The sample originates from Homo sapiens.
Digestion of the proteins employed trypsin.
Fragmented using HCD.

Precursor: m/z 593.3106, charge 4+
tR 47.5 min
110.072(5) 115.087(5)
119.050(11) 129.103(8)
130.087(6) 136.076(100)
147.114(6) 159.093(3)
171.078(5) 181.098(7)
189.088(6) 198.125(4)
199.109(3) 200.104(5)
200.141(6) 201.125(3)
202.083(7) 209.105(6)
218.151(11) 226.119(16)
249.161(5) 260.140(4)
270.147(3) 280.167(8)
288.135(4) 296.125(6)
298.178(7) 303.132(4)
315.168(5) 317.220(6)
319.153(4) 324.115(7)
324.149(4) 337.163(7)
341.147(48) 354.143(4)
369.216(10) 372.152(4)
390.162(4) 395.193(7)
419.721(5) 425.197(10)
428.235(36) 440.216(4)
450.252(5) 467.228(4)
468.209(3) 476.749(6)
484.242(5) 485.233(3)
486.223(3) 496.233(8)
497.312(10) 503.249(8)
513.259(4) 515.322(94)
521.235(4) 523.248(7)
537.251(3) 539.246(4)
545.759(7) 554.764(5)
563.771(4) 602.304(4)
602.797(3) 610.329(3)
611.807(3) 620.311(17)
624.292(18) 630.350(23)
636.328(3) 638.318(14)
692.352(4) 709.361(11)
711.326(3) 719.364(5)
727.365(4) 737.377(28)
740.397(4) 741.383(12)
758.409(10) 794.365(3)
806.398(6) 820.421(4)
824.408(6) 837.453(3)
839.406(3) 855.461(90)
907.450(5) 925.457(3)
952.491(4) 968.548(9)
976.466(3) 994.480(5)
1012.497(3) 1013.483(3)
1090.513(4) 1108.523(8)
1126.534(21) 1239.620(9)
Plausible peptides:
1) TWHAQISTSNLYLPQDPTVAK [very strong, 99%]
Modifications: none; Error: +4.9 ppm; Intensity explained: 83%; Source protein: Serine/threonine-protein kinase PAK 6 (PAK6, Q9NQU5); Taxon: Homo sapiens; Observed mass: 2369.213 Da; Order not fixed by the main ion series: T1-W2, P17-T18
Peaks accounted for: immonium H (110.072), y(1)-H2O (129.103), y(1)-NH3 (130.087), immonium Y (136.076), y(1) (147.114), immonium W (159.093), int ST-H2O (171.078), int PT-H2O (181.098), int ST (189.088), int PQ-CO (198.125), int PT (199.109), int AQ (200.104), y(2)-H2O (200.141), y(2)-NH3 (201.125), int SN (202.083), int HA (209.105), y(2) (218.151), int PQ (226.119), y(5)-H2O²⁺ (249.161), a(2) (260.140), int PTV-H2O (280.167), b(2) (288.135), int PTV (298.178), int TSN (303.132), int SNL (315.168), y(3) (317.220), int WH (324.149), int HAQ (337.163), int PQD (341.147), int PTVA (369.216), int STSN (390.162), y(8)-NH3²⁺ (419.721), b(3) (425.197), y(8)²⁺ (428.235), int HAQI (450.252), b(4) (496.233), y(5)-H2O (497.312), y(5) (515.322), int WHAQ (523.248), int PQDPT (539.246), b(10)-H2O²⁺ (554.764), b(10)²⁺ (563.771), b(11)²⁺ (620.311), b(5) (624.292), y(6) (630.350), int PQDPTV (638.318), b(6)-H2O (719.364), b(6) (737.377), y(7)-H2O (740.397), y(7)-NH3 (741.383), y(7) (758.409), b(7)-H2O (806.398), b(7) (824.408), y(8)-H2O (837.453), y(8) (855.461), b(8)-H2O (907.450), b(8) (925.457), y(9) (968.548), b(9)-H2O (994.480), b(9) (1012.497), b(10)-H2O (1108.523), b(10) (1126.534), b(11) (1239.620)